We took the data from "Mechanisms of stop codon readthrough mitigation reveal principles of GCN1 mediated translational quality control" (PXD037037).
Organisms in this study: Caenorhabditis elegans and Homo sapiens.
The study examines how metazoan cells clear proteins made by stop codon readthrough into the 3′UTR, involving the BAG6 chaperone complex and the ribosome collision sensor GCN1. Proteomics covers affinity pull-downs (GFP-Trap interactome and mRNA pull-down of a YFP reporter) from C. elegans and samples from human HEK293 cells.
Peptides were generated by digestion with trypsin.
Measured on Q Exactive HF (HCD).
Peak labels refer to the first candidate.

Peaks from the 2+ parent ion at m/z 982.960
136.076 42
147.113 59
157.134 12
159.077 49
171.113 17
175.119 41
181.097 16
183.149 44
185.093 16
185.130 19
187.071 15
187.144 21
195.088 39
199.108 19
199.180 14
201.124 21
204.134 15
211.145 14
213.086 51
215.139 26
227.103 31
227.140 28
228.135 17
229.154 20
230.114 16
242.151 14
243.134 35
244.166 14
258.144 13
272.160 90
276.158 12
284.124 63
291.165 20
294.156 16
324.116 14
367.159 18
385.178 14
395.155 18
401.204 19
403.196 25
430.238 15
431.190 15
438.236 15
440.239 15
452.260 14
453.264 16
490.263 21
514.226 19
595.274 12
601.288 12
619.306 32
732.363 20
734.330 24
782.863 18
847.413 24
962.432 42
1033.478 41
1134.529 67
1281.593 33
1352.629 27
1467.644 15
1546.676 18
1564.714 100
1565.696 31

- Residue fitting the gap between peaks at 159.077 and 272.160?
  The step is 113.083; leucine or isoleucine (L/I) has residue mass 113.084 and matches it.

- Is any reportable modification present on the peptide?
  No, none.

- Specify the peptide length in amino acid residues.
  It has 18 residues.

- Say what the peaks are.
  147.11 -> y1 +K, 490.26 -> y4 +NQT, 619.31 -> y5 +E, 734.33 -> y6 +D, 847.41 -> y7 +L, 962.43 -> y8 +D, 1033.48 -> y9 +A, 1134.53 -> y10 +T, 1281.59 -> y11 +F, 1352.63 -> y12 +A, 1467.64 -> y13 +D, 1564.71 -> y14 +P, 782.86 -> y14++, 159.08 -> b2 +SA, 272.16 -> b3 +L, 401.20 -> b4 +E, 601.29 -> y5-H2O, 595.27 -> b6-H2O, 244.17 -> a3, 157.13 -> int. AL-CO, 185.09 -> int. PD-CO, 185.13 -> int. AL, 187.07 -> int. DA, 199.11 -> int. EP-CO, 213.09 -> int. PD, 215.14 -> int. LE-CO, 227.10 -> int. EP, 230.11 -> int. QT, 243.13 -> int. LE, 284.12 -> int. PDA, 431.19 -> int. PDAF

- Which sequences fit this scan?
  SALEPDAFTADLDENQTK
Posterior probability: 0.99

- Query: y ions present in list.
  y1, y4, y5, y6, y7, y8, y9, y10, y11, y12, y13 and y14.

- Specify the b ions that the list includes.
  b2, b3 and b4.

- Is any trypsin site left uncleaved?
  Missed cleavages: none.

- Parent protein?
  Prion-like (glutamine/asparagine-rich) domain bearing protein pqn-59 (pqn-59, O61708, Caenorhabditis elegans), residues 175 to 192 (other genes whose proteins hold it: 1).